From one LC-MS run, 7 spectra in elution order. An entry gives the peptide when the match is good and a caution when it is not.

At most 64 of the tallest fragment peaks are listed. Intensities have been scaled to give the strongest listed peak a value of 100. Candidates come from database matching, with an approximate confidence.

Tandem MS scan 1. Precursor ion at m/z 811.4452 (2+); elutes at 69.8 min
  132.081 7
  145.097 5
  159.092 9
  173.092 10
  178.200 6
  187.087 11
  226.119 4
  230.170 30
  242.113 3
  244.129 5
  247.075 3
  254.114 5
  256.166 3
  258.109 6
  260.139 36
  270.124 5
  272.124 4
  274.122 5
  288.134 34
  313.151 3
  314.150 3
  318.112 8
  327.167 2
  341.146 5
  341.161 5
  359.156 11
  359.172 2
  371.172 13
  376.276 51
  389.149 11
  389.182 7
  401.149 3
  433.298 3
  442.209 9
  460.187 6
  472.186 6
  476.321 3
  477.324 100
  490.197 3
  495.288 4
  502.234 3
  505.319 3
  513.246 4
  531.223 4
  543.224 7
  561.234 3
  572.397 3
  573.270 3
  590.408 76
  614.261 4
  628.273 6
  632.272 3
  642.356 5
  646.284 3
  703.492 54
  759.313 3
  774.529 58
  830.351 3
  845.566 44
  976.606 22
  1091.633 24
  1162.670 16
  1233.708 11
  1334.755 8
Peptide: TWTAADMAALITK(tmt) (prob. 0.99)
Fragment ions:
  132.081 7 ?
  145.097 5 internal TA-CO
  159.092 9 immonium W
  173.092 10 internal TA
  178.200 6 ?
  187.087 11 ?
  226.119 4 internal TAA-H2O
  230.170 30 tag ion
  242.113 3 ?
  244.129 5 internal TAA
  247.075 3 internal DM
  254.114 5 ?
  256.166 3 internal AAL
  258.109 6 internal AAD
  260.139 36 a2
  270.124 5 b2-H2O
  272.124 4 ?
  274.122 5 internal MAA
  288.134 34 b2
  313.151 3 ?
  314.150 3 ?
  318.112 8 internal ADM
  327.167 2 ?
  341.146 5 ?
  341.161 5 internal WTA-H2O
  359.156 11 internal TAAD
  359.172 2 internal WTA
  371.172 13 b3-H2O
  376.276 51 y1
  389.149 11 internal AADM
  389.182 7 b3
  401.149 3 ?
  433.298 3 ?
  442.209 9 b4-H2O
  460.187 6 ?
  472.186 6 ?
  476.321 3 ?
  477.324 100 y2
  490.197 3 ?
  495.288 4 ?
  502.234 3 ?
  505.319 3 ?
  513.246 4 b5-H2O
  531.223 4 ?
  543.224 7 ?
  561.234 3 ?
  572.397 3 y3-H2O
  573.270 3 ?
  590.408 76 y3
  614.261 4 ?
  628.273 6 b6-H2O
  632.272 3 ?
  642.356 5 ?
  646.284 3 b6
  703.492 54 y4
  759.313 3 b7-H2O
  774.529 58 y5
  830.351 3 b8-H2O
  845.566 44 y6
  976.606 22 y7
  1091.633 24 y8
  1162.670 16 y9
  1233.708 11 y10
  1334.755 8 y11

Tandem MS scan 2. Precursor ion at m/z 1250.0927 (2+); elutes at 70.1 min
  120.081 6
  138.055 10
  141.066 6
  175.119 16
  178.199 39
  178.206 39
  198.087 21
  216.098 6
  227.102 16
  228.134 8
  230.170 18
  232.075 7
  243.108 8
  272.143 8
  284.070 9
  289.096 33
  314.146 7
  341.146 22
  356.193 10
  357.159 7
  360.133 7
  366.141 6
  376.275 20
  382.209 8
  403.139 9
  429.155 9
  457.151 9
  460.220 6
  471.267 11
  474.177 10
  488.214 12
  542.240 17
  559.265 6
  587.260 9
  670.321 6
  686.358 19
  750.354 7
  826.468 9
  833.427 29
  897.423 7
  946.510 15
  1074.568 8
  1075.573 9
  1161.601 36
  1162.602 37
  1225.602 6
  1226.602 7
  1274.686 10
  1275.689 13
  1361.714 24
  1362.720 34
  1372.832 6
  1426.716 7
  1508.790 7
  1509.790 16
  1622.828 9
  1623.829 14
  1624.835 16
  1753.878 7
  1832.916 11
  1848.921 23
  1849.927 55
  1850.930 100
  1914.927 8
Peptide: AC(cam)GANLPENFSISQIFSQAM(ox)AAR (prob. 0.90)
Fragment ions:
  120.081 6 immonium F
  138.055 10 ?
  141.066 6 ?
  175.119 16 y1
  178.199 39 ?
  178.206 39 ?
  198.087 21 ?
  216.098 6 ?
  227.102 16 ?
  228.134 8 ?
  230.170 18 ?
  232.075 7 b2
  243.108 8 ?
  272.143 8 ?
  284.070 9 ?
  289.096 33 b3
  314.146 7 ?
  341.146 22 ?
  356.193 10 ?
  357.159 7 ?
  360.133 7 b4
  366.141 6 ?
  376.275 20 ?
  382.209 8 ?
  403.139 9 ?
  429.155 9 ?
  457.151 9 b5-NH3
  460.220 6 ?
  471.267 11 y5-CH4SO
  474.177 10 b5
  488.214 12 ?
  542.240 17 ?
  559.265 6 a6
  587.260 9 b6
  670.321 6 ?
  686.358 19 y7-CH4SO
  750.354 7 y7
  826.468 9 ?
  833.427 29 y8-CH4SO
  897.423 7 y8
  946.510 15 y9-CH4SO
  1074.568 8 y10-CH4SO
  1075.573 9 y10-CH4SO M+1
  1161.601 36 y11-CH4SO
  1162.602 37 y11-CH4SO M+1
  1225.602 6 y11
  1226.602 7 y11 M+1
  1274.686 10 y12-CH4SO
  1275.689 13 y12-CH4SO M+1
  1361.714 24 y13-CH4SO
  1362.720 34 y13-CH4SO M+1
  1372.832 6 ?
  1426.716 7 ?
  1508.790 7 y14-CH4SO
  1509.790 16 ?
  1622.828 9 y15-CH4SO
  1623.829 14 y15-CH4SO M+1
  1624.835 16 y15-CH4SO M+2
  1753.878 7 ?
  1832.916 11 ?
  1848.921 23 y17-CH4SO
  1849.927 55 ?
  1850.930 100 ?
  1914.927 8 ?

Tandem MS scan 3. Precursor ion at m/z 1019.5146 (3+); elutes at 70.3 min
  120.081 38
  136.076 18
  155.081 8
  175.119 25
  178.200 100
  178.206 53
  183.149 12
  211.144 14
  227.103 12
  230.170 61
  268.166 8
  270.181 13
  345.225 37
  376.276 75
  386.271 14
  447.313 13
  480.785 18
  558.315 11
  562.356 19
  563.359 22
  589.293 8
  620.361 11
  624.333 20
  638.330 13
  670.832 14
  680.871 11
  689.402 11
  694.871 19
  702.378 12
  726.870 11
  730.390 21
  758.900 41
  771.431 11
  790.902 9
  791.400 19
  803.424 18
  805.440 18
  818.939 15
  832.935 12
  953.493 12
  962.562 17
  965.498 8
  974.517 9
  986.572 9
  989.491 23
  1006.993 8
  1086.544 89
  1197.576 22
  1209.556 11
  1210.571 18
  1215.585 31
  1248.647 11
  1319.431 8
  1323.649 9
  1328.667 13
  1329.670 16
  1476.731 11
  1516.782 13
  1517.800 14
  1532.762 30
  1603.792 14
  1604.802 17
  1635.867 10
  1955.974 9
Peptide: (tmt)-RFPPGM(ox)FTC(cam)LAGFIEPGETIEDAVR as its M+1 isotope (prob. 0.80); (tmt)-RFPP(ox)GMFTC(cam)LAGFIEPGETIEDAVR as its M+1 isotope (prob. 0.20)
Localization is not certain.
Fragment ions, taking the likeliest candidate:
  120.081 38 immonium F
  136.076 18 ?
  155.081 8 ?
  175.119 25 y1
  178.200 100 ?
  178.206 53 ?
  183.149 12 ?
  211.144 14 ?
  227.103 12 ?
  230.170 61 tag ion
  268.166 8 ?
  270.181 13 ?
  345.225 37 y3
  376.276 75 ?
  386.271 14 b1
  447.313 13 ?
  480.785 18 ?
  558.315 11 ?
  562.356 19 ?
  563.359 22 ?
  589.293 8 y5
  620.361 11 ?
  624.333 20 ?
  638.330 13 ?
  670.832 14 ?
  680.871 11 ?
  689.402 11 ?
  694.871 19 ?
  702.378 12 y6
  726.870 11 b10 2+
  730.390 21 ?
  758.900 41 ?
  771.431 11 ?
  790.902 9 b12 2+
  791.400 19 b12 2+ M+1
  803.424 18 y7
  805.440 18 ?
  818.939 15 ?
  832.935 12 ?
  953.493 12 ?
  962.562 17 ?
  965.498 8 ?
  974.517 9 ?
  986.572 9 ?
  989.491 23 y9
  1006.993 8 ?
  1086.544 89 y10
  1197.576 22 y11-H2O
  1209.556 11 ?
  1210.571 18 ?
  1215.585 31 y11
  1248.647 11 ?
  1319.431 8 ?
  1323.649 9 ?
  1328.667 13 y12
  1329.670 16 y12 M+1
  1476.731 11 ?
  1516.782 13 ?
  1517.800 14 ?
  1532.762 30 y14
  1603.792 14 y15
  1604.802 17 y15 M+1
  1635.867 10 ?
  1955.974 9 ?

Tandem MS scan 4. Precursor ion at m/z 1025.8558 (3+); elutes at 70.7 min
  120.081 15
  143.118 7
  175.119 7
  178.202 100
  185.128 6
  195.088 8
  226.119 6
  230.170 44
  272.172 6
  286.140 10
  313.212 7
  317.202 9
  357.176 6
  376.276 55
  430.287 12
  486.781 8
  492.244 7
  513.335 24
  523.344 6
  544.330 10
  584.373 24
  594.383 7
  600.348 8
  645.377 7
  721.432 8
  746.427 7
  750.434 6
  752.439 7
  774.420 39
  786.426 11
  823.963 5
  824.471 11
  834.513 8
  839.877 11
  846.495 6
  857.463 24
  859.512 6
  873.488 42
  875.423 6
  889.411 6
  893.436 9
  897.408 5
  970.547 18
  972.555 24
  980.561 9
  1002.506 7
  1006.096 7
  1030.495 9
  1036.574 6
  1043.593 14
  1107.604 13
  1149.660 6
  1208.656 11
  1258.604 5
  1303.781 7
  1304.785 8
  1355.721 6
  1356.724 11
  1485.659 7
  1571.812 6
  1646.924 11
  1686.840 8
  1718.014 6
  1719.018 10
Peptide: (tmt)-SINTEVVAC(cam)SVDSQ(deam)FTHLAWINTPR (prob. 0.50); (tmt)-SINTEVVAC(cam)SVDSQFTHLAWINTPR as its M+1 isotope (prob. 0.50)
A deamidated peptide is hard to tell from a heavier isotope of the unmodified one.
Fragment ions, taking the likeliest candidate:
  120.081 15 immonium F
  143.118 7 ?
  175.119 7 y1
  178.202 100 ?
  185.128 6 ?
  195.088 8 ?
  226.119 6 ?
  230.170 44 tag ion
  272.172 6 y2
  286.140 10 ?
  313.212 7 ?
  317.202 9 b1
  357.176 6 ?
  376.276 55 ?
  430.287 12 b2
  486.781 8 ?
  492.244 7 ?
  513.335 24 ?
  523.344 6 ?
  544.330 10 b3
  584.373 24 ?
  594.383 7 ?
  600.348 8 y5
  645.377 7 b4
  721.432 8 ?
  746.427 7 a5
  750.434 6 ?
  752.439 7 ?
  774.420 39 b5
  786.426 11 y6
  823.963 5 ?
  824.471 11 ?
  834.513 8 ?
  839.877 11 ?
  846.495 6 ?
  857.463 24 y7
  859.512 6 ?
  873.488 42 b6
  875.423 6 ?
  889.411 6 ?
  893.436 9 ?
  897.408 5 ?
  970.547 18 y8
  972.555 24 b7
  980.561 9 ?
  1002.506 7 ?
  1006.096 7 ?
  1030.495 9 ?
  1036.574 6 ?
  1043.593 14 b8
  1107.604 13 y9
  1149.660 6 ?
  1208.656 11 y10
  1258.604 5 ?
  1303.781 7 ?
  1304.785 8 ?
  1355.721 6 y11
  1356.724 11 ?
  1485.659 7 ?
  1571.812 6 ?
  1646.924 11 ?
  1686.840 8 ?
  1718.014 6 ?
  1719.018 10 ?

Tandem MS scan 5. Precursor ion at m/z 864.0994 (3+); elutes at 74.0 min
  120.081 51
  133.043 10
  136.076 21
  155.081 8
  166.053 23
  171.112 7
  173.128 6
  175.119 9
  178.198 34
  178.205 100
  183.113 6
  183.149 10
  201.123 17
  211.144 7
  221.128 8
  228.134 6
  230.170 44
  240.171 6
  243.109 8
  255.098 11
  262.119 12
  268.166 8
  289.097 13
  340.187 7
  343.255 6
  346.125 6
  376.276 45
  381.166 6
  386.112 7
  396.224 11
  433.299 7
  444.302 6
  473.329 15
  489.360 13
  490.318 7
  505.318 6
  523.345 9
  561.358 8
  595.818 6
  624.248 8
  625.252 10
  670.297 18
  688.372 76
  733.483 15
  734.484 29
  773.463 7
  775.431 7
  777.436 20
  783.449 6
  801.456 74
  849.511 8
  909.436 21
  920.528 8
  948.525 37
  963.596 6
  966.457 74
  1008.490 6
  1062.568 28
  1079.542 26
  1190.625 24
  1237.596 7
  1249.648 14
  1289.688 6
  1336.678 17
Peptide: (tmt)-LTEDLFNQVPGIQC(cam)NPLQGAM(ox) (prob. 0.55); (tmt)-LTEDLFNQVP(ox)GIQC(cam)NPLQGAM (prob. 0.35); anything else (prob. 0.10)
Localization is not certain.
Fragment ions, taking the likeliest candidate:
  120.081 51 immonium F
  133.043 10 immonium C(cam)
  136.076 21 ?
  155.081 8 ?
  166.053 23 y1
  171.112 7 ?
  173.128 6 ?
  175.119 9 ?
  178.198 34 ?
  178.205 100 ?
  183.113 6 ?
  183.149 10 ?
  201.123 17 ?
  211.144 7 ?
  221.128 8 ?
  228.134 6 ?
  230.170 44 tag ion
  240.171 6 ?
  243.109 8 ?
  255.098 11 ?
  262.119 12 ?
  268.166 8 internal PGI
  289.097 13 ?
  340.187 7 ?
  343.255 6 b1
  346.125 6 internal TED
  376.276 45 ?
  381.166 6 ?
  386.112 7 ?
  396.224 11 internal PGIQ
  433.299 7 ?
  444.302 6 b2
  473.329 15 ?
  489.360 13 ?
  490.318 7 ?
  505.318 6 ?
  523.345 9 ?
  561.358 8 ?
  595.818 6 ?
  624.248 8 ?
  625.252 10 ?
  670.297 18 internal PGIQC(cam)N
  688.372 76 b4
  733.483 15 ?
  734.484 29 ?
  773.463 7 a5
  775.431 7 ?
  777.436 20 ?
  783.449 6 b5-H2O
  801.456 74 b5
  849.511 8 ?
  909.436 21 ?
  920.528 8 a6
  948.525 37 b6
  963.596 6 ?
  966.457 74 ?
  1008.490 6 ?
  1062.568 28 b7
  1079.542 26 ?
  1190.625 24 b8
  1237.596 7 y12-CH4SO
  1249.648 14 ?
  1289.688 6 b9
  1336.678 17 ?

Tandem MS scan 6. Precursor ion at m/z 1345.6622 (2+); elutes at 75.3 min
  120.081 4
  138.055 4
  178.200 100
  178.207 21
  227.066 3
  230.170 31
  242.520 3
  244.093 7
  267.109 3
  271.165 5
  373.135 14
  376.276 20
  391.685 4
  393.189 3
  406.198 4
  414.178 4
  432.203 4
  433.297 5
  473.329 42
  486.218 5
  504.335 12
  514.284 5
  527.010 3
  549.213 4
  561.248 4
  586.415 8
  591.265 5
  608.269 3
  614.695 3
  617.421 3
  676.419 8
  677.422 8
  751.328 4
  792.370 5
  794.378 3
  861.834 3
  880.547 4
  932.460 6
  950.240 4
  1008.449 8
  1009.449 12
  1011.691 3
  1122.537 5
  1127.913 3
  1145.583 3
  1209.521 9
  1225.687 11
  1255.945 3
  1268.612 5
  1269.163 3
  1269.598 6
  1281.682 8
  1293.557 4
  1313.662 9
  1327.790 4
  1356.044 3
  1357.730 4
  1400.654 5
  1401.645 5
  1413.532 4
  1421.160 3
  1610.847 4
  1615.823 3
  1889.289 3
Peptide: DQELYFFHELSPGSC(cam)FFLPK(tmt) (prob. 0.99)
Fragment ions:
  120.081 4 immonium F
  138.055 4 ?
  178.200 100 ?
  178.207 21 ?
  227.066 3 b2-NH3
  230.170 31 tag ion
  242.520 3 ?
  244.093 7 b2
  267.109 3 ?
  271.165 5 ?
  373.135 14 b3
  376.276 20 y1
  391.685 4 ?
  393.189 3 ?
  406.198 4 internal ELY
  414.178 4 internal FHE
  432.203 4 internal FFH
  433.297 5 ?
  473.329 42 y2
  486.218 5 b4
  504.335 12 ?
  514.284 5 ?
  527.010 3 ?
  549.213 4 internal PGSC(cam)F
  561.248 4 internal FFHE
  586.415 8 y3
  591.265 5 ?
  608.269 3 ?
  614.695 3 ?
  617.421 3 ?
  676.419 8 ?
  677.422 8 ?
  751.328 4 ?
  792.370 5 ?
  794.378 3 ?
  861.834 3 ?
  880.547 4 y5
  932.460 6 ?
  950.240 4 ?
  1008.449 8 ?
  1009.449 12 ?
  1011.691 3 ?
  1122.537 5 ?
  1127.913 3 ?
  1145.583 3 ?
  1209.521 9 b9
  1225.687 11 ?
  1255.945 3 ?
  1268.612 5 ?
  1269.163 3 ?
  1269.598 6 ?
  1281.682 8 y9
  1293.557 4 ?
  1313.662 9 ?
  1327.790 4 ?
  1356.044 3 ?
  1357.730 4 ?
  1400.654 5 ?
  1401.645 5 ?
  1413.532 4 ?
  1421.160 3 ?
  1610.847 4 y12
  1615.823 3 ?
  1889.289 3 ?

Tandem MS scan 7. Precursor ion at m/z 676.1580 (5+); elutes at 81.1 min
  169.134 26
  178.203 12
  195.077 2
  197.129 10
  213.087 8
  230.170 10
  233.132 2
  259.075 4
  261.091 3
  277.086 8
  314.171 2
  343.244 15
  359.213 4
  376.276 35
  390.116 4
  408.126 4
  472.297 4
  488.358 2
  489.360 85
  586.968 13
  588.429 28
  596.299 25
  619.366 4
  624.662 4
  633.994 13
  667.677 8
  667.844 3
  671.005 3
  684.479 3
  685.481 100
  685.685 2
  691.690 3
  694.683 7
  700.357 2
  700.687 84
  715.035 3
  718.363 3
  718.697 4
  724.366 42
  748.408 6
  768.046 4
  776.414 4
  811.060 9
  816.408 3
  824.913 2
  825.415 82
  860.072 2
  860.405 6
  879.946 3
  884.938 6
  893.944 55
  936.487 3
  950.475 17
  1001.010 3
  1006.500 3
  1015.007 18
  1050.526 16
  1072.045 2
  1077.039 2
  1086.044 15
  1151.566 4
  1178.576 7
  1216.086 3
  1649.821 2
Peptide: (tmt)-ELFESDLDRISDHLEAAMEM(ox)IPVLK(tmt) as its M+1 isotope (prob. 0.98)
Fragment ions:
  169.134 26 internal PV-CO
  178.203 12 ?
  195.077 2 ?
  197.129 10 internal PV
  213.087 8 ?
  230.170 10 tag ion
  233.132 2 ?
  259.075 4 internal EM(ox)-H2O
  261.091 3 internal ME
  277.086 8 internal EM(ox)
  314.171 2 internal LEA
  343.244 15 y4 2+
  359.213 4 b1
  376.276 35 y1
  390.116 4 internal MEM(ox)-H2O
  408.126 4 internal MEM(ox)
  472.297 4 b2
  488.358 2 ?
  489.360 85 y2
  586.968 13 ?
  588.429 28 y3
  596.299 25 b13 3+
  619.366 4 b3
  624.662 4 ?
  633.994 13 b14 3+
  667.677 8 ?
  667.844 3 b9 2+
  671.005 3 ?
  684.479 3 ?
  685.481 100 y4
  685.685 2 ?
  691.690 3 ?
  694.683 7 ?
  700.357 2 ?
  700.687 84 b16 3+
  715.035 3 ?
  718.363 3 ?
  718.697 4 ?
  724.366 42 b17 3+
  748.408 6 b4
  768.046 4 b18 3+
  776.414 4 ?
  811.060 9 b19 3+
  816.408 3 b12-H2O 2+
  824.913 2 ?
  825.415 82 b12 2+
  860.072 2 b20 3+
  860.405 6 b20 3+ M+1
  879.946 3 ?
  884.938 6 b13-H2O 2+
  893.944 55 b13 2+
  936.487 3 ?
  950.475 17 b6
  1001.010 3 ?
  1006.500 3 b15-NH3 2+
  1015.007 18 b15 2+
  1050.526 16 b16 2+
  1072.045 2 ?
  1077.039 2 b17-H2O 2+
  1086.044 15 b17 2+
  1151.566 4 b18 2+
  1178.576 7 b8
  1216.086 3 b19 2+
  1649.821 2 b12

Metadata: Species of origin: Mus musculus. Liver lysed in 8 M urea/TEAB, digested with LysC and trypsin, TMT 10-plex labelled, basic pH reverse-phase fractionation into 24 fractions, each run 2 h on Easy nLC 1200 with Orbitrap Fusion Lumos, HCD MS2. Sample conditions: run type: fraction series; material: liver; genotype: Hlcs floxed; time: 24 h fasted; tmt mix: eGFP-injected control and iCre-injected Hlcs liver knockout; fraction: 7. Proteins were subjected to digestion with trypsin. The mass spectrometer used was Orbitrap Fusion Lumos, with HCD as the fragmentation method.